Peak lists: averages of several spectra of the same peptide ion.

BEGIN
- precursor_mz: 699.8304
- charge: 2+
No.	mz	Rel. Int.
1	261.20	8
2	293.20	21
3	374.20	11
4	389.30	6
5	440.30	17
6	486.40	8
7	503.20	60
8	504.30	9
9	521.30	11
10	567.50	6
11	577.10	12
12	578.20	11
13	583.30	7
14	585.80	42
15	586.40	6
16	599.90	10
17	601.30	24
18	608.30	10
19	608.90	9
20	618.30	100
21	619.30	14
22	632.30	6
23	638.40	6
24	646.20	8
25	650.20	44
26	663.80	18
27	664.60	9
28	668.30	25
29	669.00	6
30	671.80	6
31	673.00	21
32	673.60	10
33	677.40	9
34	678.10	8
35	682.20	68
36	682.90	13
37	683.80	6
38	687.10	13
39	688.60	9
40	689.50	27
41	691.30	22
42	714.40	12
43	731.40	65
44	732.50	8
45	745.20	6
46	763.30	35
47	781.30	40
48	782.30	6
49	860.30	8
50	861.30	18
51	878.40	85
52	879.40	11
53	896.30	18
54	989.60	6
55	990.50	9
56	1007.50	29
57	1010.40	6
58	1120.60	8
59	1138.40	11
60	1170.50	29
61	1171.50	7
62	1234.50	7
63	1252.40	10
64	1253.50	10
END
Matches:
1. EVYEFLDNQNK: almost certain
Modified residues: none | Chemical formula: C62H91N15O22 | Calculated monoisotopic mass: 1397.6463 Da | Matched intensity: 60% | Bonds covered: 9 of 10 | Protein: Glycerol-3-phosphate dehydrogenase [NAD(+)] 2 (gpd2, Q09845) | Residues: 336-346 | Protein's organism: Schizosaccharomyces pombe | Residues the ladder does not order: E1-V2
Fragment matches:
y2 +NK: 261.20
y3 +Q: 389.30
y4 +N: 503.20
y5 +D: 618.30
y6 +L: 731.40
y7 +F: 878.40
y8 +E: 1007.50
y9 +Y: 1170.50
y9(2+): 585.80
b4: 521.30
b5 +F: 668.30
b6 +L: 781.30
b7 +D: 896.30
b8 +N: 1010.40
b9 +Q: 1138.40
b10 +N: 1252.40
b3-H2O: 374.20
b5-H2O: 650.20
b6-H2O: 763.30
b9-H2O: 1120.60
b10-H2O: 1234.50
y4 13C: 504.30
y5 13C: 619.30
y6 13C: 732.50
b6 13C: 782.30
y7 13C: 879.40
y9 13C: 1171.50

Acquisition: Taxon: Schizosaccharomyces pombe. These are CID spectra. Fragments were measured at unit resolution, so match them within 0.5 m/z.